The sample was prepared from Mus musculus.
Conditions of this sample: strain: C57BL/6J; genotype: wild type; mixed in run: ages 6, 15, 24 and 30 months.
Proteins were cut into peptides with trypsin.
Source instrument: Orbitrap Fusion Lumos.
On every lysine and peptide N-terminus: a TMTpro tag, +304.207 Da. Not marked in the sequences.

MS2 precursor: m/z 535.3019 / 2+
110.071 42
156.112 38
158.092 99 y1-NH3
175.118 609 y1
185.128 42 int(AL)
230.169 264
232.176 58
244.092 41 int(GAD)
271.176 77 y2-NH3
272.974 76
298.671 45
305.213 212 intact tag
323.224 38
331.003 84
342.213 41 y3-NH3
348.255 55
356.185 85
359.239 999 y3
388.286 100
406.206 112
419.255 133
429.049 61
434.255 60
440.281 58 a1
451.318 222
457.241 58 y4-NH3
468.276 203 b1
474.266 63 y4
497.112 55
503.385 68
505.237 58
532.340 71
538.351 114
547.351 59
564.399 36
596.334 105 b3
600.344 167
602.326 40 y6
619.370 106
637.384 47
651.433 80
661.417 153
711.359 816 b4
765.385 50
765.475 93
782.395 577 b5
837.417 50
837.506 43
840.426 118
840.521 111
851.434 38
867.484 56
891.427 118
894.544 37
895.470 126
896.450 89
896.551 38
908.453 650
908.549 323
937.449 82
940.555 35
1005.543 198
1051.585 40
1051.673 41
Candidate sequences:
1) YGADALR (95%)
Mods: only the fixed ones
Calculated monoisotopic mass: 1068.5888 Da
Share of listed intensity explained: 46%
Cleavages seen: 5 of 6
Source protein: Isoleucine--tRNA ligase, cytoplasmic (Iars1, Q8BU30)
Residues: 618-624
Species: Mus musculus
Precursor neutral mass: 1068.589 Da